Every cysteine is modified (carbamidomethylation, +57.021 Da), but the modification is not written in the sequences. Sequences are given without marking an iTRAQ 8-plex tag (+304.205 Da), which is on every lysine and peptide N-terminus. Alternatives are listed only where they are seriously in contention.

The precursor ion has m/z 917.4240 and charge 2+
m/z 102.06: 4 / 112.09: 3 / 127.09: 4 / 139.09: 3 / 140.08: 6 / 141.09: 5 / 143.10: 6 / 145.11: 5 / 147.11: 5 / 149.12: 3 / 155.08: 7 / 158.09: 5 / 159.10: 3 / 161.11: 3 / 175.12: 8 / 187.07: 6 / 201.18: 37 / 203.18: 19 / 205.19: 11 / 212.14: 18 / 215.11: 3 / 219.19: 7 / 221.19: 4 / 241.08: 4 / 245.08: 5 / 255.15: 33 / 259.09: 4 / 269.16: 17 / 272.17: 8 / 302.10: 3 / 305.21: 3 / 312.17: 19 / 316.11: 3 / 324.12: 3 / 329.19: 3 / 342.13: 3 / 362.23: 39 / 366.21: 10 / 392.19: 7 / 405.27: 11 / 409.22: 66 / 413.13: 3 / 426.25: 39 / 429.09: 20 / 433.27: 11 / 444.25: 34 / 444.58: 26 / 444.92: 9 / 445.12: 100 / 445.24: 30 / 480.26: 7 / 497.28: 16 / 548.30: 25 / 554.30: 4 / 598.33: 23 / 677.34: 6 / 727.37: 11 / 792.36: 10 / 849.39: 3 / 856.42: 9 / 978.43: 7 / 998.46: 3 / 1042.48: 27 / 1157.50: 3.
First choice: GADEDGEEETAPGPR [99%]
PTMs: only the fixed ones
Chemical formula: C67[13C]7H116N21[15N]O32
Calculated mass: 1832.8331 Da
Mass error: +0.2 ppm
Assignments:
102.06	imm E
112.09	imm R-NH3
127.09	int. PG-CO
155.08	int. PG
158.09	y1-NH3
175.12	y1
187.07	int. AD
241.08	int. EE-H2O
245.08	int. DE
255.15	y2-NH3
259.09	int. EE
272.17	y2
302.10	int. EDG
305.21	intact tag
312.17	y3-NH3
316.11	int. ADE
329.19	y3
362.23	b1
405.27	a2
409.22	y4-NH3
426.25	y4
433.27	b2
480.26	y5-NH3
497.28	y5
548.30	b3
598.33	y6
677.34	b4
727.37	y7
792.36	b5
849.39	b6
856.42	y8
978.43	b7
1042.48	y10
1157.50	y11

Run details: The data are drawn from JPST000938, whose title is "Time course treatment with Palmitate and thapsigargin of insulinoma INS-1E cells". Organism: Rattus rattus. Sample details: material: INS-1E insulinoma cells; strain: INS-1E. Digestion protease: trypsin. Recorded with HCD fragmentation (instrument: LTQ Orbitrap Velos).